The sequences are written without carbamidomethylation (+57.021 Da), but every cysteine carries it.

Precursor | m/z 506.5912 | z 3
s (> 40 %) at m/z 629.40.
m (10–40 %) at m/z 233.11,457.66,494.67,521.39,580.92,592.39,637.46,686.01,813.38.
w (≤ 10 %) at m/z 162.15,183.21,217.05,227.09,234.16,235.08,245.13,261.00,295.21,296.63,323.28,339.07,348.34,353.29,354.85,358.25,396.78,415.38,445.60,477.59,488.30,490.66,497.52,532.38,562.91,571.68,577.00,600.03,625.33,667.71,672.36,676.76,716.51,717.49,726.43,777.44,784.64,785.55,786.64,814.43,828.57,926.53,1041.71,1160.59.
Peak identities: 217.05 [a2], 245.13 [b2], 296.63 [b5^2], 353.29 [b6^2], 358.25 [b3], 396.78 [b7^2], 457.66 [y12^3], 532.38 [y9^2], 580.92 [y10^2], 592.39 [b5], 625.33 [y5], 637.46 [y11^2], 672.36 [b12^2], 686.01 [y12^2], 726.43 [y6], 813.38 [y7], 814.43 [y7 iso1], 926.53 [y8], 1160.59 [y10]
Peptide: FPIPHISTGDMFR
Conf.: firm, 99%
Formula: C70H104N18O18S | Monoisotopic mass: 1516.7497 Da | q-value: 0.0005 | Protein: Adenylate kinase (adk, P65201) | Residues: 24-36 | Species: Staphylococcus aureus | Residues the ladder does not order: G9-F12

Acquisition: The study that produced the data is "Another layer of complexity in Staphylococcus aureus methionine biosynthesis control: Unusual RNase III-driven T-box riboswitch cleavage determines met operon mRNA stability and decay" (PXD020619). Derived from Staphylococcus aureus subsp. aureus str. Newman. The sample: strain: Newman; material: cells; medium: chemically defined medium without methionine; treatment: methionine addition after methionine deprivation; dose: 10 mM methionine. Proteins were cut into peptides with trypsin. Low-resolution MS/MS; allow 0.5 m/z on fragment masses.